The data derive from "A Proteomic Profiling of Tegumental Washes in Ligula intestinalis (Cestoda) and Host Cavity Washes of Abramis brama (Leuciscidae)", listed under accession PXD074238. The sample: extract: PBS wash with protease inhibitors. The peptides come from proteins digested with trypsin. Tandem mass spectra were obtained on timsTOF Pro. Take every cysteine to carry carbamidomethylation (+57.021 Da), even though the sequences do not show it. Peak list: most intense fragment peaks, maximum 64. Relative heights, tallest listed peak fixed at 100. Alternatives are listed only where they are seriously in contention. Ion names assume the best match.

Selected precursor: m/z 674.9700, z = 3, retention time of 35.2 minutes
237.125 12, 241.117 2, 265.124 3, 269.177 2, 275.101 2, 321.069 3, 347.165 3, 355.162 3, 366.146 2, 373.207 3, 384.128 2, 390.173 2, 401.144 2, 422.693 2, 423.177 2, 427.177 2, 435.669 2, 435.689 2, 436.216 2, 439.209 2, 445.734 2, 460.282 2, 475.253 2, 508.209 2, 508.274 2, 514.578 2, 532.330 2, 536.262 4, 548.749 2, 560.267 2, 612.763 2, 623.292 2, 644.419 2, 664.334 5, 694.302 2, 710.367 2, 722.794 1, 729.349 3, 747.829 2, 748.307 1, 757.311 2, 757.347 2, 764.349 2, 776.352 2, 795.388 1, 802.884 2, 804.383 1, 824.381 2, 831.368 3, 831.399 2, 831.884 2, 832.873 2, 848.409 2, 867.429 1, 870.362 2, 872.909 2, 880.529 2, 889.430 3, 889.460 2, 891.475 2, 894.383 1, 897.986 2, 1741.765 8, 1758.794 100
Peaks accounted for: -
Matches: unknown